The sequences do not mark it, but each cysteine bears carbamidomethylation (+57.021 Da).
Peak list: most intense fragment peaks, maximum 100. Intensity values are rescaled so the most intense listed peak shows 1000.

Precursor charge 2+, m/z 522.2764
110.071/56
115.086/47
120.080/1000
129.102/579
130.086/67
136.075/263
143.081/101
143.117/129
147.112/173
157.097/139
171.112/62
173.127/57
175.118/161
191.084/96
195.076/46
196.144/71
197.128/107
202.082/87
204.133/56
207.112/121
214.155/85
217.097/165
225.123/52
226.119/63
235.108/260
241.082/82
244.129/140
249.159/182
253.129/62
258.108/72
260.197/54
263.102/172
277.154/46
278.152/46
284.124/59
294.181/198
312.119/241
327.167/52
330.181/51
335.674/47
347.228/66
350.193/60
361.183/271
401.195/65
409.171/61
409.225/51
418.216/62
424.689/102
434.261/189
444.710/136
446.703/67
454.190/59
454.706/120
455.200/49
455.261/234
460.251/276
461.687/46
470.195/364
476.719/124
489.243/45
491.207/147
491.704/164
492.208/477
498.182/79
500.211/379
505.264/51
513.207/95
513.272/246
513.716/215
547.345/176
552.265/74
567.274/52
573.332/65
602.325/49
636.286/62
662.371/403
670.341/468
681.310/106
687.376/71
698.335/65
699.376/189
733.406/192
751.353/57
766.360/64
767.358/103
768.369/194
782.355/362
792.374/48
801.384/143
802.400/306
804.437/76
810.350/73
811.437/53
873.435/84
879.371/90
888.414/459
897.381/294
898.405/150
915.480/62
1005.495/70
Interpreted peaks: 175.118 y1; 361.183 y3; 460.251 y4; 573.332 y5; 687.376 y6; 802.400 y7; 915.480 y8; 670.341 y6-NH3; 335.674 y6-NH3^2; 225.123 b2-NH3; 454.190 b4-NH3; 567.274 b5-NH3; 214.155 a2; 513.272 precursor-H2O^2
Peptide call: QLDNIVGER
Probability correct: 0.90
Theoretical neutral mass: 1042.5407 Da | Matched intensity: 15% | Backbone bonds with an ion: 7 of 8 | Precursor neutral mass: 1042.538 Da | Order not shown by the fragments: G7-E8

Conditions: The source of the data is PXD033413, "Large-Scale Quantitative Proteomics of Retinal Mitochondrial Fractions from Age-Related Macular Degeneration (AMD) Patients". Sample source (organism): Homo sapiens. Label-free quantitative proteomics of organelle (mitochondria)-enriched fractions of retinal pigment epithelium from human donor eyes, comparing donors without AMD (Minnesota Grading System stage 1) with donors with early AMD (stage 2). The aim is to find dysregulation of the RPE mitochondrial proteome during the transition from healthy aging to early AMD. Experimental condition: material: retinal pigment epithelium, organelle-enriched fraction; clinical group: early AMD (Minnesota Grading System stage 2). The digest was prepared with trypsin. These spectra were measured on Orbitrap Fusion Lumos.